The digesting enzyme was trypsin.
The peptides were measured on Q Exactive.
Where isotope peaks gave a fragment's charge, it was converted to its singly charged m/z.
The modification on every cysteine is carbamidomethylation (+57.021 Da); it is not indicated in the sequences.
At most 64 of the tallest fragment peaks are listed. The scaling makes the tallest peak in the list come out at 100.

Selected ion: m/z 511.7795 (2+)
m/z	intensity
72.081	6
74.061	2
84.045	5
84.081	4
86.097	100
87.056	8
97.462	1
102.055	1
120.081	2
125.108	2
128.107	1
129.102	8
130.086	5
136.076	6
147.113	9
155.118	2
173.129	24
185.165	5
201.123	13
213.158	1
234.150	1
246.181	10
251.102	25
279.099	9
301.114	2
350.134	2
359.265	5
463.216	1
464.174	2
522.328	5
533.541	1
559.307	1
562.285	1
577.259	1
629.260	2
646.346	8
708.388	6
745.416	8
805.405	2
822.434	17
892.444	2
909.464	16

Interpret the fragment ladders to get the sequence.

A precursor at m/z 511.7795 with charge 2+ means a neutral mass of 1021.544 Da.

y ladder from the C-terminus, baseline water + proton = 19.018:
y1 147.113: +128.095 = K
y2 246.181: +99.068 = V
y3 359.265: +113.084 = L/I
y4 522.328: +163.063 = Y
y ion 708.388: +186.060 = maybe W, or A + D, or E + G; order not shown
y ion 822.434: +114.046 = N
y ion 909.464: +87.030 = S
From the end of the y ladder to the whole peptide (MH+): 113.09 = L/I

Sequence with mass gaps: LSN<186.060>YLVK. Read L as L or I.

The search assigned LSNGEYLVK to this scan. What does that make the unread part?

186.060 = GE (calculated 186.064)
Whole peptide: calculated 1021.544 Da, measured 1021.544.

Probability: 99%
Assignments:
ion	m/z
imm(L/I)	86.097
a2+	173.129
y7+	822.434
y8+	909.464
b2+	201.123
y2+	246.181
y1+	147.113
imm(N)	87.056
y1-H2O+	129.102
imm(Y)	136.076
imm(V)	72.081
y6+	708.388
y3+	359.265
y1-NH3+	130.086
y4+	522.328
imm(E-H2O)	84.045
internal-LV-CO	185.165
imm(K-NH3)	84.081
internal-NGE	301.114
internal-GEY	350.134
y7-NH3+	805.405
internal-NGEY	464.174
y8-NH3+	892.444
imm(E)	102.055
internal-LV	213.158
internal-GEYL	463.216